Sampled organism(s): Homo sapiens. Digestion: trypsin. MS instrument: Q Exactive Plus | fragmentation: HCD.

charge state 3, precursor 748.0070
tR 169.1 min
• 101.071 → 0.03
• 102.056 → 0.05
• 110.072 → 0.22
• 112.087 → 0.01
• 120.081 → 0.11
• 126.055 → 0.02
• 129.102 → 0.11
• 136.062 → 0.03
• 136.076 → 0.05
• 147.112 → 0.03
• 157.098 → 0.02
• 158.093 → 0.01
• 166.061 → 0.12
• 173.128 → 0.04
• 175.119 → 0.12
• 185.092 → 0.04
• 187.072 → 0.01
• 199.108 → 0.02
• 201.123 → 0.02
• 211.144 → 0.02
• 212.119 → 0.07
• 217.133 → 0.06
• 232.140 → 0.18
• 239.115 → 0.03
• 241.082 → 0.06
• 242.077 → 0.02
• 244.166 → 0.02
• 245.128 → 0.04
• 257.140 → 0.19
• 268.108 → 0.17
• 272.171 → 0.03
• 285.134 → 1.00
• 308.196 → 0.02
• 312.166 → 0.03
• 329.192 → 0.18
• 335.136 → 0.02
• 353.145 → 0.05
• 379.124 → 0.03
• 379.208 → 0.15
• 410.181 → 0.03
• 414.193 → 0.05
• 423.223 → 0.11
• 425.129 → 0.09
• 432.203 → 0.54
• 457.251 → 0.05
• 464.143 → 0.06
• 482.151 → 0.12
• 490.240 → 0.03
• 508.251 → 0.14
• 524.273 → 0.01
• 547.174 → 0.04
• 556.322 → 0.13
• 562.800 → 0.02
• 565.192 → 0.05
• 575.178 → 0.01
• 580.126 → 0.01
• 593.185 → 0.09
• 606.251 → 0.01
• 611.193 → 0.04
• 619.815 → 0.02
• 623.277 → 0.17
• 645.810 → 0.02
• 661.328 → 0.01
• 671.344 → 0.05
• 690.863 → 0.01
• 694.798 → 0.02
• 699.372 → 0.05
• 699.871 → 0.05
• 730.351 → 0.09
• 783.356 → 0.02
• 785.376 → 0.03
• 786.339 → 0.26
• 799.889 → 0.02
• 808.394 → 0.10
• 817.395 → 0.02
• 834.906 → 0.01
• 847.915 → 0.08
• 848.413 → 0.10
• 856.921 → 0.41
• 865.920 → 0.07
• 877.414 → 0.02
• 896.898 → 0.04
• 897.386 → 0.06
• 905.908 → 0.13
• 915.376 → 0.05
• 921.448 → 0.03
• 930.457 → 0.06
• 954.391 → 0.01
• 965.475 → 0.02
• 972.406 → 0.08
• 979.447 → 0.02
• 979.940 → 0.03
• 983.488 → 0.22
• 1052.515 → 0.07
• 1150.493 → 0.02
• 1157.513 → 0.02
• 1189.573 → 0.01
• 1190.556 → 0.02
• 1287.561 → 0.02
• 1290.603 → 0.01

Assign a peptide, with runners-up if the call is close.
- FHFPPLDTHS(ph)PTNDVQPGR - 99%

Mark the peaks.
175.119 [y1 +R], 232.140 [y2 +G], 329.192 [y3 +P], 457.251 [y4 +Q], 556.322 [y5 +V], 671.344 [y6 +D], 983.488 [y9 +PTN], 1150.493 [y10 +S(ph)], 1287.561 [y11 +H], 694.798 [y12²⁺ +T], 905.908 [y16²⁺], 979.447 [y17²⁺ +F], 285.134 [b2 +FH], 432.203 [b3 +F], 786.339 [b13²⁺], 158.093 [y1-NH3], 312.166 [y3-NH3], 965.475 [y9-H2O], 1052.515 [y10-H3PO4], 1189.573 [y11-H3PO4], 1290.603 [y12-H3PO4], 645.810 [y12-H3PO4²⁺], 808.394 [y15-H3PO4²⁺], 856.921 [y16-H3PO4²⁺], 896.898 [y16-H2O²⁺], 897.386 [y16-NH3²⁺], 930.457 [y17-H3PO4²⁺], 414.193 [b3-H2O], 257.140 [a2], 199.108 [internal-PT], 211.144 [internal-PL], 217.133 [internal-FP-CO], 239.115 [internal-TH], 245.128 [internal-FP], 308.196 [internal-PPL], 423.223 [internal-PPLD], 524.273 [internal-PPLDT], 661.328 [internal-PPLDTH], 101.071 [immonium Q], 110.072 [immonium H], 112.087 [immonium R-NH3], 120.081 [immonium F]

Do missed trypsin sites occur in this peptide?
Missed sites: 0.